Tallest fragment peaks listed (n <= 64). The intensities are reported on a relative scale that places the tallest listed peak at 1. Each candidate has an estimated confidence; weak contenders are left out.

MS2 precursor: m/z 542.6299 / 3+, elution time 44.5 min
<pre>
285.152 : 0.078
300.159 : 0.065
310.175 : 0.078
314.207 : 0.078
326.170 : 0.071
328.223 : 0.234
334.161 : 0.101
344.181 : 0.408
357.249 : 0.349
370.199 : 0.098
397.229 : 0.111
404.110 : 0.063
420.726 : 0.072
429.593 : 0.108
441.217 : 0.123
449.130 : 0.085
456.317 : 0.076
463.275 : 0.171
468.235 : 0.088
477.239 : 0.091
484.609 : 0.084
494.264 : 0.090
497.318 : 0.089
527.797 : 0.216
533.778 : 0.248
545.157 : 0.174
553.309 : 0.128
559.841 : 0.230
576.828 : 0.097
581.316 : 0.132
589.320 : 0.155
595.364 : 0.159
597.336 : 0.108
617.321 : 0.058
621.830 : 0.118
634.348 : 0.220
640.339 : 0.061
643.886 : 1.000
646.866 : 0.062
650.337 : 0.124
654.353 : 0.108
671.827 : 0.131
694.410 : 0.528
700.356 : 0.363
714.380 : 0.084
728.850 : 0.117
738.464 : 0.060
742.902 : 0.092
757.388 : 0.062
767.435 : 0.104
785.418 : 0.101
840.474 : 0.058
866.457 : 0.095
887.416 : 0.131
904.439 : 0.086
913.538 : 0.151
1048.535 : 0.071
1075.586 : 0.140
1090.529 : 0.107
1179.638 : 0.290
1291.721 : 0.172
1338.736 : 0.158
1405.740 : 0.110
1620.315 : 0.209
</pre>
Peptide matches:
1. LITPSEKSVHSLISD: fairly high, 90%
Mods: none | Formula: C71H120N18O25 | Precursor error: +0.4 ppm | Species: Camelus dromedarius | Order taken from the database: P4-S11, I13-D15
Ions assigned:
y3	334.16
y13++	700.36
b3	328.22
b11	1179.64
b12++	646.87
b10-NH3	1075.59
b11-H2O++	581.32

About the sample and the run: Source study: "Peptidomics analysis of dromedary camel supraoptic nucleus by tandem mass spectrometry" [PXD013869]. Origin (species): Camelus dromedarius. Recorded for this sample: run type: fraction series; material: supraoptic nucleus; setting: winter; extract: aqueous 2,5-dihydroxybenzoic acid extract, C18 HPLC fraction. Take into account that no protease digestion was applied to these peptides. Acquisition was done on impact HD.